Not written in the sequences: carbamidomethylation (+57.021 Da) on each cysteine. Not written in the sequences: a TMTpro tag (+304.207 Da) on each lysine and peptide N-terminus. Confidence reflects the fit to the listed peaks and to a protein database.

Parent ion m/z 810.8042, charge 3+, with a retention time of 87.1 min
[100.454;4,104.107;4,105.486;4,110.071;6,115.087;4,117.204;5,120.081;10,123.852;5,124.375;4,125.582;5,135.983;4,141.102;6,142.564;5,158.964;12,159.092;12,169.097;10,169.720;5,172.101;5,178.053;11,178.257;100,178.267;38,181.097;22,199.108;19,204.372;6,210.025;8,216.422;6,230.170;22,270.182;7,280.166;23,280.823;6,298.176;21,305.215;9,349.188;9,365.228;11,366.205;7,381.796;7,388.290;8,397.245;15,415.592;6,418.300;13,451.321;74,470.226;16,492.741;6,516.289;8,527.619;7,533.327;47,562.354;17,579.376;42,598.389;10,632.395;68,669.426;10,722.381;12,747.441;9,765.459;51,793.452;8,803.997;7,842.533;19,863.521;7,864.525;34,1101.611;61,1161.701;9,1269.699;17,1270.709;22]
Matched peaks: 451.321 y(1) +K, 579.376 y(2) +Q, 765.459 y(3) +W, 864.525 y(4) +V, 1161.701 y(7) +PTV, 418.300 b(1) +L, 533.327 b(2) +D, 632.395 b(3) +V, 842.533 b(5) +PI, 1101.611 b(8) +SGD, 1269.699 b(10) +PA, 562.354 y(2)-NH3, 141.102 int(PA-CO), 169.097 int(PA), 181.097 int(PT-H2O), 199.108 int(PT), 280.166 int(PIS-H2O), 298.176 int(PIS), 397.245 int(VPIS), 470.226 int(PISGD), 159.092 imm. W, 305.215 whole tag, 1270.709 b(10) 13C
Top candidate: LDVPISGDPAPTVVWQK
Estimated confidence: firm, 99%
Elemental formula: C100[13C]14H182N22[15N]4O31
Calculated monoisotopic mass: 2429.3815 Da
Precursor mass error: +3.8 ppm
Matched intensity: 60%
Bonds covered: 10 of 16
Protein's organism: Mus musculus
Neutral mass: 2429.391 Da
Residues whose order the peaks leave open: P4-I5, S6-D8, P9-A10, P11-V13

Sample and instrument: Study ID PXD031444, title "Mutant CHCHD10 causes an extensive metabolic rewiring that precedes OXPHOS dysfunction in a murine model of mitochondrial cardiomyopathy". The specimen is from Mus musculus. Sample details: material: heart. The peptides result from digestion with trypsin. Measured on Orbitrap Fusion Lumos (HCD).